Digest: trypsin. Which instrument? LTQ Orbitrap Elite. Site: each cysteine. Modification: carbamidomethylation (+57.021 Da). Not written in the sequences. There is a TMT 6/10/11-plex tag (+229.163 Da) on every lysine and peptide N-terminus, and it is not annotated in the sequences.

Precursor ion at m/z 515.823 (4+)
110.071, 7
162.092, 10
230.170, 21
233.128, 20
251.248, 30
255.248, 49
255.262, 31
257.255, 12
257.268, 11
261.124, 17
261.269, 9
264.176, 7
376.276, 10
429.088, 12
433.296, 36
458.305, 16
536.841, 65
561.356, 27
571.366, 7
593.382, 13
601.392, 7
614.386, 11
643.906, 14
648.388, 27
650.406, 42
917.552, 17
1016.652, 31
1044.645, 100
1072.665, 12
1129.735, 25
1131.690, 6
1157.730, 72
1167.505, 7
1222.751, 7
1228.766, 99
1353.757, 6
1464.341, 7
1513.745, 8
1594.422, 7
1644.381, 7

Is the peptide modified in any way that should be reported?
No modifications to list.

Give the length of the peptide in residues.
Its length is 14 residues.

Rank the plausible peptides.
TIKNEIAALSGAGK
Confidence in the match: 0.99
Alternatives: none found

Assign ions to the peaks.
y_1 at 376.276; y_2 at 433.296; y_4 at 561.356; y_5 at 648.388; b_4++ at 458.305; b_5 at 1044.645; b_6 at 1157.730; b_7 at 1228.766; b_8++ at 650.406; a_5 at 1016.652; a_6 at 1129.735; cleaved tag at 230.170

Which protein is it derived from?
ATP synthase subunit gamma (A0A3Q2DDK9), residues 122 to 135 (other genes whose proteins hold it: 2).

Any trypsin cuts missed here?
The number of missed sites is 1: after K3.

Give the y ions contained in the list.
y1, y2, y4 and y5.

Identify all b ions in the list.
b4, b5, b6, b7 and b8.